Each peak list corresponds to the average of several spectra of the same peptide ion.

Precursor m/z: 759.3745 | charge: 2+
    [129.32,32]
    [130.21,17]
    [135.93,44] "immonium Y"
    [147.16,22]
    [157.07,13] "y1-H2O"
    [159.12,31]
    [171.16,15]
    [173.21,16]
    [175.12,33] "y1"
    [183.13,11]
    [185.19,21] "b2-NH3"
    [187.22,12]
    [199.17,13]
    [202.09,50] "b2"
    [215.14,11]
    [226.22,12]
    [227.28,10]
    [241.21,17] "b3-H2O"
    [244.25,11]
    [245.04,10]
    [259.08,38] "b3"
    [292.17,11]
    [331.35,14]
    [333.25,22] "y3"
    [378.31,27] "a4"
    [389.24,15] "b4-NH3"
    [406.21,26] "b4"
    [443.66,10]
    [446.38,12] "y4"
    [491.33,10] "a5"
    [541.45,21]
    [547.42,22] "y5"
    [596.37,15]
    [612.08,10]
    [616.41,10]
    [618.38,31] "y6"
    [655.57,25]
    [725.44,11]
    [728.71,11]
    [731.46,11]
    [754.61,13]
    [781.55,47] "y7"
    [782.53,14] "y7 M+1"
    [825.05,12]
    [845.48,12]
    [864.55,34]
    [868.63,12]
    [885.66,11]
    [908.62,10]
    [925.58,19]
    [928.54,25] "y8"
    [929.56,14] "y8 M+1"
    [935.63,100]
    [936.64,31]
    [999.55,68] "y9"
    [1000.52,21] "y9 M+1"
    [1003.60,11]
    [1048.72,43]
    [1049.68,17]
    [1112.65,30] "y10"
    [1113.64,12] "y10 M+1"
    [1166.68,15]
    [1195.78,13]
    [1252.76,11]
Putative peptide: NSGFIAM[Oxidation]YATLASR (99%)
Modified residues: oxidation on M7
Monoisotopic mass: 1516.7344 Da
Matched intensity: 45%
Backbone bonds with an ion: 11 of 13

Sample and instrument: Sample source (organism): Zea mays. Fragmented using HCD. Expect fragment mass errors of up to 0.5 m/z.